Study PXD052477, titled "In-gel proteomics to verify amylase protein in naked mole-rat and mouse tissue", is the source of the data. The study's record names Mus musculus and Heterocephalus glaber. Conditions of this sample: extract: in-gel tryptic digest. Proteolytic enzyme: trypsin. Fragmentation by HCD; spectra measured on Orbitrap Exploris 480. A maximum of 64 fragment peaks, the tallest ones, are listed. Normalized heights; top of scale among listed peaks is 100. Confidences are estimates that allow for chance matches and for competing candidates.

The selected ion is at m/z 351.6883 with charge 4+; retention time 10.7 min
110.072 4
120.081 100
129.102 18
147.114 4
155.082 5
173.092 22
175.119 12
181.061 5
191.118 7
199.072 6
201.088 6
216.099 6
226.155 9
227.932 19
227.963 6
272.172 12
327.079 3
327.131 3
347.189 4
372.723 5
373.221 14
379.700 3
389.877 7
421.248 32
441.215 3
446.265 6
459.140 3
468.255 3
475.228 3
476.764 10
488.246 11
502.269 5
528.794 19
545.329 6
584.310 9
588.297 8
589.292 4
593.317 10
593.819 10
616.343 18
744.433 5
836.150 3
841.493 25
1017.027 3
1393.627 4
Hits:
1. FAESQPKKDTPR - 99%
Modified residues: none
Elemental formula: C61H98N18O20
Precursor error: +2.6 ppm
Intensity explained: 72%
Backbone bonds with an ion: 9 of 11
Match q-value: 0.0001
Residues whose order the peaks leave open: F1-A2, S4-Q5
Annotation: 120.081 (immonium F); 173.092 (int(AE-CO)); 175.119 (y(1)); 191.118 (a(2)); 201.088 (int(AE)); 216.099 (int(SQ)); 226.155 (int(PK)); 272.172 (y(2)); 347.189 (p-H2O^4+); 372.723 (y(6)^2+); 373.221 (y(3)); 421.248 (y(7)^2+); 476.764 (y(8)-NH3^2+); 488.246 (y(4)); 528.794 (y(9)^2+); 584.310 (y(10)-H2O^2+); 593.317 (y(10)^2+); 593.819 (y(10)^2+ M+1); 616.343 (y(5)); 744.433 (y(6)); 841.493 (y(7))